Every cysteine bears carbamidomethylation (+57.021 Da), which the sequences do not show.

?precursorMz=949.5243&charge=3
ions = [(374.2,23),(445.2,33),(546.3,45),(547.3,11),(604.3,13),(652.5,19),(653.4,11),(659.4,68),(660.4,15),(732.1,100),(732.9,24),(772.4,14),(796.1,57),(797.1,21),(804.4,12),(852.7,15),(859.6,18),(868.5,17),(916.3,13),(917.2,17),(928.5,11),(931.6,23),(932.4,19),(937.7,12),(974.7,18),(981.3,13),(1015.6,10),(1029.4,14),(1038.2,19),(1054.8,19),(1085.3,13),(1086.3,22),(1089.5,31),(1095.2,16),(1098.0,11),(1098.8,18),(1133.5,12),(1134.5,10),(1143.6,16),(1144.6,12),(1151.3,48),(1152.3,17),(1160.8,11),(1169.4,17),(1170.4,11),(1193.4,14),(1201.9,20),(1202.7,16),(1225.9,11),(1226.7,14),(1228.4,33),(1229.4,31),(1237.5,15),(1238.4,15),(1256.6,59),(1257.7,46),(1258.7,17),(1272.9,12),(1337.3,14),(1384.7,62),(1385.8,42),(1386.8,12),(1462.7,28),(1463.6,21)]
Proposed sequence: GLILIAASFEQLKPYIDDSILTAAQR
Match probability: 99%
Modifications: none; Calculated mass: 2845.5589 Da; Explained intensity: 67%; Bonds covered: 17 of 25; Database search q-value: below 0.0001; Observed mass: 2845.551 Da
Peaks accounted for: 374.2: y(3), 445.2: y(4), 546.3: y(5), 659.4: y(6), 772.4: y(7), 859.6: y(8), 1089.5: y(10), 1462.7: y(13), 732.1: y(13)++, 796.1: y(14)++, 852.7: y(15)++, 981.3: y(17)++, 1054.8: y(18)++, 1098.0: y(19)++, 1133.5: y(20)++, 1225.9: y(22)++, 652.5: b(7), 1015.6: b(10), 1143.6: b(11), 1256.6: b(12), 1384.7: b(13), 1038.2: b(19)++, 1151.3: b(21)++, 1201.9: b(22)++, 1237.5: b(23)++, 1272.9: b(24)++, 868.5: b(9)-H2O, 1228.4: b(23)-H2O++, 547.3: y(5) M+1, 660.4: y(6) M+1, 1144.6: b(11) M+1, 1257.7: b(12) M+1, 1385.8: b(13) M+1, 1463.6: y(13) M+1

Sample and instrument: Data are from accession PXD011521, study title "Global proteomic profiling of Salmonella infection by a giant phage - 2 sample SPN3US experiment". Peptides were generated by digestion with trypsin. Spectra from LTQ Orbitrap Velos. The fragment scans are low resolution (about ±0.5 m/z).